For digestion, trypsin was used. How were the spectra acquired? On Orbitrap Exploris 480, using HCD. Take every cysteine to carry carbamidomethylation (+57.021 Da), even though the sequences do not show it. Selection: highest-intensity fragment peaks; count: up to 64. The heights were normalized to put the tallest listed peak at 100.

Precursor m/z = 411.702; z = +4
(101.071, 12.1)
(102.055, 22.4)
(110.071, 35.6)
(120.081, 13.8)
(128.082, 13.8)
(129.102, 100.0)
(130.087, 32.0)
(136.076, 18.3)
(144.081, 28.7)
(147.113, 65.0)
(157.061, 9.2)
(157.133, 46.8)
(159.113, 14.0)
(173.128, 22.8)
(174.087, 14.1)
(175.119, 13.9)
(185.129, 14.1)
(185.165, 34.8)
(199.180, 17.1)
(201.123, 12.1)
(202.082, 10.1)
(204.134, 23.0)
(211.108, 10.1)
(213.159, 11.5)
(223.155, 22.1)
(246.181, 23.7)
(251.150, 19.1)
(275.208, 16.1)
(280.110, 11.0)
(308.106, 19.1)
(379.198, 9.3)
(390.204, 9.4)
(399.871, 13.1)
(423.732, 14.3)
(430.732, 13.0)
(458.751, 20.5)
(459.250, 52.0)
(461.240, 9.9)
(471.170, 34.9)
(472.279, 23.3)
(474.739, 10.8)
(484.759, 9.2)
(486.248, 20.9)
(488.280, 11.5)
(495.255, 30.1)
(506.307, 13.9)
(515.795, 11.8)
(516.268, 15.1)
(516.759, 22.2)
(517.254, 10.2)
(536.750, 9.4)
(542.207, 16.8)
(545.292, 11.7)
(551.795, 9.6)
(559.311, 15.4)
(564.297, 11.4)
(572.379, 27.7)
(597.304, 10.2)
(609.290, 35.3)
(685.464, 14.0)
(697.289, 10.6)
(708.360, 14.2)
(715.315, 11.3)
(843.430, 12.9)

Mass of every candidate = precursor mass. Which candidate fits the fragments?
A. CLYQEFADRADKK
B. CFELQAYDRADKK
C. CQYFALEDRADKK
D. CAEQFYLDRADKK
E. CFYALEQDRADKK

CFYALEQDRADKK, candidate E. Matches among the b and y ions: 3 for A, 4 for B, 3 for C, 3 for D and 8 for E.

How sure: 99%
What each peak is:
- 147.113: y(1)
- 275.208: y(2)
- 430.732: y(7)++
- 495.255: y(8)++
- 551.795: y(9)++
- 308.106: b(2)
- 471.170: b(3)
- 542.207: b(4)
- 129.102: y(1)-H2O
- 130.087: y(1)-NH3
- 843.430: y(7)-NH3
- 486.248: y(8)-H2O++
- 280.110: a(2)
- 101.071: immonium Q
- 102.055: immonium E
- 120.081: immonium F
- 136.076: immonium Y